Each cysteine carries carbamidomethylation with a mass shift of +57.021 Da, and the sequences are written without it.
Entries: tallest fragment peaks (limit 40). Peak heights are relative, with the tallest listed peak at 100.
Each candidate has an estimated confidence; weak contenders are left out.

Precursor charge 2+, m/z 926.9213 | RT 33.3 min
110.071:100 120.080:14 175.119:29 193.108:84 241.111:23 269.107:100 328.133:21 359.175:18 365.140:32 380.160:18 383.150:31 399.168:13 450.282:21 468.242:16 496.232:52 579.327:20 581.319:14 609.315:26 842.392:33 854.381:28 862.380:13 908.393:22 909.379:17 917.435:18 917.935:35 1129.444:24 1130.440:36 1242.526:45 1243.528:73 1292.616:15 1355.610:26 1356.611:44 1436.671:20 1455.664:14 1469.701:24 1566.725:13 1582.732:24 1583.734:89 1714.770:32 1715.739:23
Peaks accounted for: 175.119 is y1, 842.392 is y7, 1292.616 is y11, 1436.671 is y13, 328.133 is b3-H2O, 399.168 is b4-H2O, 110.071 is imm H, 120.080 is imm F
Plausible peptides:
1) (ac)-AMTAGSTTTFPMSNHTR - 90%
Modifications: acetylation on the N-terminus
Chemical formula: C76H121N23O27S2
Precursor mass error: +2.0 ppm
Explained intensity: 19%
Bond coverage: 4 of 16
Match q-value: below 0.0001
Protein match: non-specific serine/threonine protein kinase (STK38L, A7MB32)
Neutral mass: 1851.828 Da

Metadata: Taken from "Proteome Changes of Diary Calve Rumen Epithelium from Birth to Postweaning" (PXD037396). Derived from Bos taurus. Digest: trypsin. How were the spectra acquired? On Q Exactive HF, using HCD.